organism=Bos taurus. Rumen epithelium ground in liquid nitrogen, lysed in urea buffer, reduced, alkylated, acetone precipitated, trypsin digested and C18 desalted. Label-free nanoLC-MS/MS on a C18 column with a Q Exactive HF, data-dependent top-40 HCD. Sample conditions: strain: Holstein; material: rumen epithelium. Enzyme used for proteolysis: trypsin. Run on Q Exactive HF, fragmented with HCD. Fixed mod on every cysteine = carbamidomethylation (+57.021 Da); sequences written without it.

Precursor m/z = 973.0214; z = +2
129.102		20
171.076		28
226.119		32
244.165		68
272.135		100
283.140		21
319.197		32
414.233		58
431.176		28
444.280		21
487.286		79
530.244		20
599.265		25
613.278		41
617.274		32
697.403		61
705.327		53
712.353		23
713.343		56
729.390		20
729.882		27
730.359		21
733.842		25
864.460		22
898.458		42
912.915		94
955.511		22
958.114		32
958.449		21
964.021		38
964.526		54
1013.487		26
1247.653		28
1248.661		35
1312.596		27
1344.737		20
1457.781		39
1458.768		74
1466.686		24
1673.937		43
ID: RDPSLKPLSVSYN[+0.9840]PATAK (possible)
Fragment annotation: 272.135 b2+; 487.286 y5+; 1458.768 b13+; 697.403 b6+; 964.526 prec-NH3++; 1673.937 y16+; 964.021 prec-H2O++; 1248.661 y12+; 319.197 y3+; 729.882 b13++; 864.460 b16++; 129.102 y1-H2O+